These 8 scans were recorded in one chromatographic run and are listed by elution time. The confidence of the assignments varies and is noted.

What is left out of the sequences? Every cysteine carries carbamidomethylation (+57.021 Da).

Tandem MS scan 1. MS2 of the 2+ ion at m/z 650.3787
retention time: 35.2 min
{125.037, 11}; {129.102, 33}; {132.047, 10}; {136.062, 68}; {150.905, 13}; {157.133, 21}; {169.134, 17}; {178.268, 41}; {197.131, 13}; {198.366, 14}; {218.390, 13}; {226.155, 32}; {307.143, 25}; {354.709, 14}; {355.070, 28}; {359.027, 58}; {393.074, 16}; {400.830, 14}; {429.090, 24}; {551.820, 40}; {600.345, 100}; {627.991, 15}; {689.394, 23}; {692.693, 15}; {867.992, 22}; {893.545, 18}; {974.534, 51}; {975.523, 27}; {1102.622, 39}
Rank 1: VPKGEVGLLVCK picked at isotope +1 (99%)
Monoisotopic mass: 1297.7428 Da | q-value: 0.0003
Matched peaks:
  600.345 y11(2+)
  974.534 y9
  551.820 y10(2+)
  1102.622 y10
  129.102 y1-H2O
  226.155 int. PK
  307.143 y2
  689.394 y6
  893.545 b9
  169.134 a2
  197.131 b2

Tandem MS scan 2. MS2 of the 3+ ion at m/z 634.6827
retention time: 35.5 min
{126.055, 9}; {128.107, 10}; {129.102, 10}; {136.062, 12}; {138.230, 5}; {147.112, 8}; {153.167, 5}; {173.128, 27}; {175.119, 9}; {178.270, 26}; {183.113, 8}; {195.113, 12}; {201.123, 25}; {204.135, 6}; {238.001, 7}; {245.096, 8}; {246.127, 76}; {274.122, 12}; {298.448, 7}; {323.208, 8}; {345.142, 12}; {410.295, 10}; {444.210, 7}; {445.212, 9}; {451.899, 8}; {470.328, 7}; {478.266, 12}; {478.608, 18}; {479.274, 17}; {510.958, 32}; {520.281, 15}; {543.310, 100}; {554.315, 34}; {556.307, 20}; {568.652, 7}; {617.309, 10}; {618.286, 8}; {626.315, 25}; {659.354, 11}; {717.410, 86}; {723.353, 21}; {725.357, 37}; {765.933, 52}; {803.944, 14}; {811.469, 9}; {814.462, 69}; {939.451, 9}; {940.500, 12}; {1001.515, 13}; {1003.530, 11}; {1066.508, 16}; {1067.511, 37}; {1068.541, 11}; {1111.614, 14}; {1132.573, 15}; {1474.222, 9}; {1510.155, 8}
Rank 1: CLPPPPKPPKEESGLVR picked at isotope +1 (90%)
Monoisotopic mass: 1900.0241 Da | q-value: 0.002
Matched peaks:
  543.310 y15(3+)
  717.410 y13(2+)
  246.127 a2
  814.462 y15(2+)
  765.933 y14(2+)
  510.958 y14(3+)
  556.307 y10(2+)
  1111.614 y10
  274.122 b2
  175.119 y1
  323.208 int. PPK

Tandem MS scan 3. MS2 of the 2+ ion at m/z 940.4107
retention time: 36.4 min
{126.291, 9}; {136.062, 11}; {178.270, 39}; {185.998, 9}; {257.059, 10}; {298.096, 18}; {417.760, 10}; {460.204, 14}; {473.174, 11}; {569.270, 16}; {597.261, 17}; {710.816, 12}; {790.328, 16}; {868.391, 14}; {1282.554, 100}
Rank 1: IWCHPDTTEASTSMSR picked at isotope +1 (90%)
Monoisotopic mass: 1877.8036 Da | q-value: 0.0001
Matched peaks:
  1282.554 y12
  298.096 int. CH
  597.261 b4
  569.270 a4
  790.328 y14(2+)
  868.391 y8
  460.204 b3

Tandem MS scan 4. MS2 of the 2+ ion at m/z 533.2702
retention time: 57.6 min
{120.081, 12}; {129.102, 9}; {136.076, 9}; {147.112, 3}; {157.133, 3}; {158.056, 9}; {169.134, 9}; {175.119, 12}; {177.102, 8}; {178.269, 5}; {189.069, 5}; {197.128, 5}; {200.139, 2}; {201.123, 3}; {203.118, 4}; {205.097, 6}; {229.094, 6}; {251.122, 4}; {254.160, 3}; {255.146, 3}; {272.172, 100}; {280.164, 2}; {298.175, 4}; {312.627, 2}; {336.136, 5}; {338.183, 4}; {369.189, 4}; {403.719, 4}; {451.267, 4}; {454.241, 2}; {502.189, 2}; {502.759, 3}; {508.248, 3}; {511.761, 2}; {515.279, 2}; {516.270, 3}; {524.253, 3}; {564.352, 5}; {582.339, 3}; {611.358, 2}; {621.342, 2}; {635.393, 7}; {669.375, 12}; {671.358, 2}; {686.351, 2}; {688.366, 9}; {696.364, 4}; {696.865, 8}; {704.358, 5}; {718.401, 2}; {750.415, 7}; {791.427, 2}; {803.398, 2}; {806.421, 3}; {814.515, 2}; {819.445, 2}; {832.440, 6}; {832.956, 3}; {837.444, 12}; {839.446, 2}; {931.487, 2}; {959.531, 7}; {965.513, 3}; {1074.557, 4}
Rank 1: (carb)-GGASDALLYR (85%)
Monoisotopic mass: 1064.5251 Da | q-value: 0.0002
Matched peaks:
  837.444 y7
  175.119 y1
  136.076 Imm-Y
  158.056 b2
  750.415 y6
  635.393 y5
  229.094 b3
  564.352 y4
  451.267 y3
  338.183 y2
  965.513 y9
  502.189 b6
  819.445 y7-H2O

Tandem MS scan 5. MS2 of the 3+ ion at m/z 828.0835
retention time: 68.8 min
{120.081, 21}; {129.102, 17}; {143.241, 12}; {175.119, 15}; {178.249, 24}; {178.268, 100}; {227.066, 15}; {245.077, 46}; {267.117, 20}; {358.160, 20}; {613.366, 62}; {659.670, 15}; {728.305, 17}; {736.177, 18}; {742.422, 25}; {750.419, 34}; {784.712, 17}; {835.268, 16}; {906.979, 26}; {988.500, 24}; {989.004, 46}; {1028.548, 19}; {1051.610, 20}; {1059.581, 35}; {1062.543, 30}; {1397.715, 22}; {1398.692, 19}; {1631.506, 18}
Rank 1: EDIFYTSKVWCTSLHPELVR picked at isotope +2 (90%)
Monoisotopic mass: 2479.2206 Da | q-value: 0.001
Matched peaks:
  613.366 y5
  989.004 y16(2+) 13C
  245.077 b2
  750.419 y6
  906.979 y15(2+)
  988.500 y16(2+)
  1397.715 y11
  120.081 Imm-F
  358.160 b3
  1051.610 y9
  227.066 b2-H2O
  175.119 y1

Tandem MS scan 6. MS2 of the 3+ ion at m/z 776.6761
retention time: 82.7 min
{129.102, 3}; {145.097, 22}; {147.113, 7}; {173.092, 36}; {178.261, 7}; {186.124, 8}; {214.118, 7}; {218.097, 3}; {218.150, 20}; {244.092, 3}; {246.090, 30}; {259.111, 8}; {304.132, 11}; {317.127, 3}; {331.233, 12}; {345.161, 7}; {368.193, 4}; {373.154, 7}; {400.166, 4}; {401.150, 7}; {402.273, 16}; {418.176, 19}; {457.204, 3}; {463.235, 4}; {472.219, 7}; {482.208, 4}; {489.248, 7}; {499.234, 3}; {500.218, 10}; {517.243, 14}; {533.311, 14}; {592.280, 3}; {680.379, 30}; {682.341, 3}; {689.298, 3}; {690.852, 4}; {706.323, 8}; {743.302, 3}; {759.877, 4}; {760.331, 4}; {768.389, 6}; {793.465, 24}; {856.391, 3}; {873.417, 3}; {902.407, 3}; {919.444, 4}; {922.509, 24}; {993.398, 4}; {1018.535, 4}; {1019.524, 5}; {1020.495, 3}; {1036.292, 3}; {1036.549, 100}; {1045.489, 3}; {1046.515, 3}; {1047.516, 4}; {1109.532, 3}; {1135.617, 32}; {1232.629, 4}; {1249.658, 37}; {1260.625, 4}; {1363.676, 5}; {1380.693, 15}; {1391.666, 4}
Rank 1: not identified

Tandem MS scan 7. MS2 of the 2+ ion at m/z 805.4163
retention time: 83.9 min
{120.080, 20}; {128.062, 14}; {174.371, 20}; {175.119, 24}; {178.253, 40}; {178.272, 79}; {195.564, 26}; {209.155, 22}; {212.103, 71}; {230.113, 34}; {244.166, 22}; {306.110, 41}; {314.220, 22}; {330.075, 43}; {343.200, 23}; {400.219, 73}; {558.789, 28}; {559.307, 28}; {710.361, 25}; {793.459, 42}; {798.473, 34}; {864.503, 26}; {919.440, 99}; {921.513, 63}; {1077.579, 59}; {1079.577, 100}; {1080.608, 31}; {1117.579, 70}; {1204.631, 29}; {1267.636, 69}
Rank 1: (carb)-SVIGMGTGAGAYILTR (90%)
Monoisotopic mass: 1608.8294 Da | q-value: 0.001
Matched peaks:
  1079.577 y11
  400.219 b4
  212.103 b2-H2O
  1267.636 y13
  921.513 y9
  793.459 y7
  230.113 b2
  864.503 y8
  175.119 y1
  343.200 b3

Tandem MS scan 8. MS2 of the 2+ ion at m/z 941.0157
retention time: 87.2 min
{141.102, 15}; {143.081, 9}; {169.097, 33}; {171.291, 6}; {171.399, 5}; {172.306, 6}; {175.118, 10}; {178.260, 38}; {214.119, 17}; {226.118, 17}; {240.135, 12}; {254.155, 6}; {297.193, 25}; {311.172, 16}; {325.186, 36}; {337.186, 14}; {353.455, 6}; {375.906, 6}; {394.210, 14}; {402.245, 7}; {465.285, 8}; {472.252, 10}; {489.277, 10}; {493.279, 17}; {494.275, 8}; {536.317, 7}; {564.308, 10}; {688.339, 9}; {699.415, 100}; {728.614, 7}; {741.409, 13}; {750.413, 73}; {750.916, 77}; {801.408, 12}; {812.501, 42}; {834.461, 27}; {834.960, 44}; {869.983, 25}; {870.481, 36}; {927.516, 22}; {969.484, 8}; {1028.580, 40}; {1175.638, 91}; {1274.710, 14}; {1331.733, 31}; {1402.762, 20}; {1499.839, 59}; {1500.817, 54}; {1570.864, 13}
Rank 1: (carb)-VAPAPAGVFTDIPISNIR (85%)
Monoisotopic mass: 1880.0156 Da | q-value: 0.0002
Matched peaks:
  699.415 y6
  1175.638 y10
  750.916 y14(2+) 13C
  750.413 y14(2+)
  1499.839 y14
  834.960 y16(2+) 13C
  812.501 y7
  1028.580 y9
  870.481 y17(2+) 13C
  325.186 int. PAGV
  169.097 int. AP
  1331.733 y12
  834.461 y16(2+)
  869.983 y17(2+)
  927.516 y8
  1402.762 y13
  226.118 int. PAG
  493.279 int. PAPAGV
  214.119 b2
  311.172 b3
  141.102 int. AP-CO
  337.186 int. APAP
  1274.710 y11
  394.210 int. PAPAG
  741.409 y14-H2O(2+)
  1570.864 y15
  240.135 int. APA
  175.118 y1
  472.252 y4-NH3
  489.277 y4
  143.081 b1
  402.245 y3

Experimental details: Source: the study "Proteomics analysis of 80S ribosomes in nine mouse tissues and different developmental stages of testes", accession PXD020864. The biological source of the sample is Mus musculus. Sample details: material: kidney; time: adult; extract: 80S ribosome (monosome) proteins. The proteins had been digested by trypsin. Recorded with HCD fragmentation (instrument: Orbitrap Fusion Lumos).